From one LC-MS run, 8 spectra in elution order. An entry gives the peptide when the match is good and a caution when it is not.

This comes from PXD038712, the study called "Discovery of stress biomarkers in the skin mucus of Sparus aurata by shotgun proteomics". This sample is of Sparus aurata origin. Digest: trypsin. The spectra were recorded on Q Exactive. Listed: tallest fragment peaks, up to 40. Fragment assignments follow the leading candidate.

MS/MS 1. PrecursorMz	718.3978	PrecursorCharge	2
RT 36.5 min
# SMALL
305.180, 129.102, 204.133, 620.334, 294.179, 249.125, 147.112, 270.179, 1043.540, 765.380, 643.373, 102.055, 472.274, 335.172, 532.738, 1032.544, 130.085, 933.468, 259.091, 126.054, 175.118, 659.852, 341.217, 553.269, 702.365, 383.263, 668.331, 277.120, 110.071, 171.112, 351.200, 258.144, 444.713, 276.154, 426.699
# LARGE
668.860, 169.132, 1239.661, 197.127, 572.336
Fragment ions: 147.112 is y1 +K; 204.133 is y2 +G; 305.180 is y3 +T; 572.336 is y6 +PAV; 643.373 is y7 +A; 1043.540 is y11; 1239.661 is y13 +PV; 620.334 is y13 2+; 668.860 is y14 2+ +P; 197.127 is b2 +VP; 294.179 is b3 +P; 1032.544 is b11; 129.102 is y1-H2O; 130.085 is y1-NH3; 659.852 is y14-H2O 2+; 169.132 is a2; 171.112 is internal AV; 258.144 is internal VTG; 351.200 is internal PPVG
Peptide candidates: {"VPPVGSQQAPAVTGK": 0.99}
Bond coverage: 10 of 14
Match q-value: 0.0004
Order taken from the database: G5-Q8, P10-A11

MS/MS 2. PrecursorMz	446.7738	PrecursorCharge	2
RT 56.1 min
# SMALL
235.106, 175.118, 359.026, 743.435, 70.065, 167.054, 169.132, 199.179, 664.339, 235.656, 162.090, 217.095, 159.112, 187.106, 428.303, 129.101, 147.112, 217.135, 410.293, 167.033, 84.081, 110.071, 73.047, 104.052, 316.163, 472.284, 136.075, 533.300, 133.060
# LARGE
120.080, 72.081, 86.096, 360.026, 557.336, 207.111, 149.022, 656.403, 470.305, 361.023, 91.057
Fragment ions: none made
Peptide candidates: unassigned

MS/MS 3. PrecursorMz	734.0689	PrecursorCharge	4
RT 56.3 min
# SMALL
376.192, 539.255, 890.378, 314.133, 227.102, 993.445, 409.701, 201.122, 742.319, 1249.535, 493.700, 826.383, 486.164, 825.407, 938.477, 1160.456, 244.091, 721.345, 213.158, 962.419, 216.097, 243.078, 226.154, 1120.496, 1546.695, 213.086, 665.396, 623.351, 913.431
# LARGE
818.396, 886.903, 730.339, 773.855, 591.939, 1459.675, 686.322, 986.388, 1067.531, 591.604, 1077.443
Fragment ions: 1120.496 is y9; 1249.535 is y10 +E; 1459.675 is y12 +PL; 730.339 is y12 2+; 1546.695 is y13 +S; 773.855 is y13 2+; 886.903 is y15 2+ +PE; 591.604 is y15 3+; 1160.456 is b10; 314.133 is internal PES; 742.319 is internal PKEEEE; 591.939 is y15 3+ M+1
Peptide candidates: {"SSPKEEEEEDPESPLEEEEEEAEKK isolated at M+1": 0.60}

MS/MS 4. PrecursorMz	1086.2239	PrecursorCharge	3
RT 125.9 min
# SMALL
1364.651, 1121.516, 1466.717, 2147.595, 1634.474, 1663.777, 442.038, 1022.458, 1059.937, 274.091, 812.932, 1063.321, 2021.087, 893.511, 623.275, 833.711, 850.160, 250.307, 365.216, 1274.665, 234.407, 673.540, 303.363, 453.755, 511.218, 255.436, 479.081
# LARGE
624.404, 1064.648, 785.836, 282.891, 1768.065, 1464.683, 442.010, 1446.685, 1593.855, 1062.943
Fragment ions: 624.404 is y6; 1064.648 is y10; 623.275 is b6; 1022.458 is b10; 1121.516 is b11 +V; 1464.683 is b14 +LET; 1364.651 is b27 2+; 1446.685 is b14-H2O; 365.216 is internal PPAV
Peptide candidates: {"HSVDPSPSSQVLETPTPDSASAPVLMPPAVLK isolated at M+2": 0.90}
Bond coverage: 7 of 31
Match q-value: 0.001
Order taken from the database: H1-S6, P7-Q10, L12-T14, P15-A22, P23-M26, P28-K32

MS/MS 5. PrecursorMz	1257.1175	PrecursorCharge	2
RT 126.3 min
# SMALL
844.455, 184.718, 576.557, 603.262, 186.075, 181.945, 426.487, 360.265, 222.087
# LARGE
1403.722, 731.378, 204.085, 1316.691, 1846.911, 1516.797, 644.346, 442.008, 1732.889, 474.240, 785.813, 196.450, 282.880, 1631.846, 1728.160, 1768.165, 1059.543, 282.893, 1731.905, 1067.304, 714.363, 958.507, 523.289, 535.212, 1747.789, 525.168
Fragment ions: 474.240 is y4; 644.346 is y6 +GL; 731.378 is y7 +S; 844.455 is y8 +L; 958.507 is y9 +N; 1059.543 is y10 +T; 1316.691 is y13 +GSL; 1403.722 is y14 +S; 1516.797 is y15 +L; 1731.905 is y17 +TN; 1846.911 is y18 +D; 714.363 is y7-NH3; 535.212 is b5-H2O
Peptide candidates: {"SSYTNLDTNLSGSLTNLSGLNANR isolated at M+1": 0.85}
Bond coverage: 11 of 23
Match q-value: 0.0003
Order taken from the database: S1-L6, T8-N9, G12-L14, G19-L20, N21-R24

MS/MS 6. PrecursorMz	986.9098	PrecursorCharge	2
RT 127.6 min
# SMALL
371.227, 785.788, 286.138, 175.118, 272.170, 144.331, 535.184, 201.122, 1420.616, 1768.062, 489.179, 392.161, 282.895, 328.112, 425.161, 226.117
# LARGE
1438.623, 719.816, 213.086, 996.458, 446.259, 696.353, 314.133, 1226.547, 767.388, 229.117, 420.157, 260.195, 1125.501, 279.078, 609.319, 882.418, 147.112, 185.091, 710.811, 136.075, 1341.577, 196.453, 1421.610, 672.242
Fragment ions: 147.112 is y1 +K; 260.195 is y2 +L; 446.259 is y4 +GE; 609.319 is y5 +Y; 696.353 is y6 +S; 767.388 is y7 +A; 882.418 is y8 +D; 996.458 is y9 +N; 1125.501 is y10 +E; 1226.547 is y11 +T; 1341.577 is y12 +D; 1438.623 is y13 +P; 719.816 is y13 2+; 420.157 is b3 +C[+39.9949]YL; 535.184 is b4 +D; 371.227 is y3-H2O; 1420.616 is y13-H2O; 1421.610 is y13-NH3; 710.811 is y13-H2O 2+; 279.078 is a2; 392.161 is a3; 185.091 is internal DP-CO; 201.122 is internal LD-CO; 213.086 is internal DP; 229.117 is internal LD; 314.133 is internal PDT; 328.112 is internal DPD; 672.242 is internal PDTEND; 136.075 is imm(Y)
Peptide candidates: {"C[+39.9949]YLDPDTENDASYGELK": 0.70}

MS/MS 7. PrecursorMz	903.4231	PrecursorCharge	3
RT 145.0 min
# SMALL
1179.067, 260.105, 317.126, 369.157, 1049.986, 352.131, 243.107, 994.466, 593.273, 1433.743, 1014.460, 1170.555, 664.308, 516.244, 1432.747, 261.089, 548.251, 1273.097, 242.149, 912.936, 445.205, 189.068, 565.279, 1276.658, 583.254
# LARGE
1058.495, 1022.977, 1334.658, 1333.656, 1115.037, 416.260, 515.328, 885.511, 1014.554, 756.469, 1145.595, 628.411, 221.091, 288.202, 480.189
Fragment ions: none made
Peptide candidates: none found

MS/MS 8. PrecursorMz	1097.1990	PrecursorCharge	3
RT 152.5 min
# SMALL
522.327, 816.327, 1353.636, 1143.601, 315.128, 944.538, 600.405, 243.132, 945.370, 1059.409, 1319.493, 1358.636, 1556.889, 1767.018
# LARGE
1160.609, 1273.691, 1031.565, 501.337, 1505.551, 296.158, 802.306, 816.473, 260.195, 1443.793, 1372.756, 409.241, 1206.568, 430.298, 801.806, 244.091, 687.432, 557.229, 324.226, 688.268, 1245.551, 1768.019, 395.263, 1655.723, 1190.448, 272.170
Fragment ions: 260.195 is y2 +LK; 430.298 is y4 +GL; 501.337 is y5 +A; 600.405 is y6 +V; 687.432 is y7 +S; 816.473 is y8 +E; 944.538 is y9 +Q; 1031.565 is y10 +S; 1160.609 is y11 +E; 1273.691 is y12 +L; 1372.756 is y13 +V; 1443.793 is y14 +A; 1556.889 is y15 +L; 244.091 is b2 +DQ; 315.128 is b3 +A; 557.229 is b5 +NQ; 688.268 is b6 +M; 816.327 is b7 +Q; 945.370 is b8 +E; 1059.409 is b9 +N; 1190.448 is b10 +M; 1319.493 is b11 +E; 1505.551 is b13 +AD; 243.132 is internal LE
Peptide candidates: {"DQANQMQENMEADP[+15.9949]LLAVLESQESVAGLLK isolated at M+2": 0.90, "DQANQMQENM[+15.9949]EADPLLAVLESQESVAGLLK isolated at M+2": 0.10}
Too few site-determining ions to place the modification firmly.
Bond coverage: 23 of 29
Order taken from the database: D1-Q2, N4-Q5, A12-D13, P14-L15, G27-L28, L29-K30